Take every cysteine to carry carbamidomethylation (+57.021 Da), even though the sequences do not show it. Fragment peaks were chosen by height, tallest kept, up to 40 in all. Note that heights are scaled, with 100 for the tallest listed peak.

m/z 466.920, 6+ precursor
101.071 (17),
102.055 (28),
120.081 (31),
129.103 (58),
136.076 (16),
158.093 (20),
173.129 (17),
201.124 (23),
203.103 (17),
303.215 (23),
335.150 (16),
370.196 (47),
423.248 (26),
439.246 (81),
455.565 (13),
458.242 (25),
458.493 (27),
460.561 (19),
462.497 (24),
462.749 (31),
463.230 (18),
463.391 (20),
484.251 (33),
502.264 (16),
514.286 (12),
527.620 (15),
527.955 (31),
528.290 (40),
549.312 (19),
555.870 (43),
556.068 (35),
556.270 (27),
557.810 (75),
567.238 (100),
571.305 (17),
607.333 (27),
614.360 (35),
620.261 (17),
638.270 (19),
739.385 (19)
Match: TTTGNRVFGALKGALDGGLDIPHSDKR [0.60] / none of these [0.40]
Observed mass: 2795.476 Da
Fragment matches: Imm-F at 120.081; y1-NH3 at 158.093; b2 at 203.103; y2 at 303.215; y6(2+) at 370.196; y8(2+) at 484.251; y6 at 739.385

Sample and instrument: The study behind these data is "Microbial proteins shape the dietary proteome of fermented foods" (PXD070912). Recorded for this sample: material: tempeh; extract: SDS lysate, S-Trap tryptic peptides. The digestion used trypsin. Acquisition details: instrument Orbitrap Exploris 480, fragmentation HCD.